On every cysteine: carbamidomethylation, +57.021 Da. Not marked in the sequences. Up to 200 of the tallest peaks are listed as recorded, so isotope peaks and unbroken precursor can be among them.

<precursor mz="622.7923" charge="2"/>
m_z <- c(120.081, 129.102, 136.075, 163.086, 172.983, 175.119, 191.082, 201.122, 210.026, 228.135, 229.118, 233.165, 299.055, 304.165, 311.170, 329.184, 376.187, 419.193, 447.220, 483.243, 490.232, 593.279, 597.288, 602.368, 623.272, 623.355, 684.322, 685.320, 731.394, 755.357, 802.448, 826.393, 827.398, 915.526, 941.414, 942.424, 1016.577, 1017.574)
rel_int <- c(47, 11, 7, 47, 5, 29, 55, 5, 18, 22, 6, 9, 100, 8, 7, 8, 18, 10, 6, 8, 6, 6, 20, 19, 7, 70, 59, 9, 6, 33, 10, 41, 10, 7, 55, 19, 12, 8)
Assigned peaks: 120.08 imm F, 163.09 a1, 175.12 y1, 191.08 b1, 201.12 int(ID-CO), 229.12 int(ID), 304.17 b2, 419.19 b3, 483.24 y5, 490.23 b4, 597.29 y6, 684.32 y7, 685.32 y7 isotope, 755.36 y8, 826.39 y9, 827.40 y9 isotope, 941.41 y10, 942.42 y10 isotope
Candidate: [Carbamyl]-FIDAASNGGHGR
ID confidence: fairly high
Competing matches: n/a
Molecular formula: C51H77N19O18
Theoretical neutral mass: 1243.5694 Da
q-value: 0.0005
Neutral mass: 1243.570 Da
Residues whose order the peaks leave open: G8-G11

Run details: Sample organism: Arabidopsis thaliana. Sample details: material: seedlings; genotype: expressing LTi6b-GFP; treatment: control bait LTi6b-GFP; time: 10 days old; extract: GFP-Trap immunoprecipitation, on-bead trypsin digest. The peptides result from digestion with trypsin. Tandem mass spectra were obtained on Q Exactive by means of HCD fragmentation.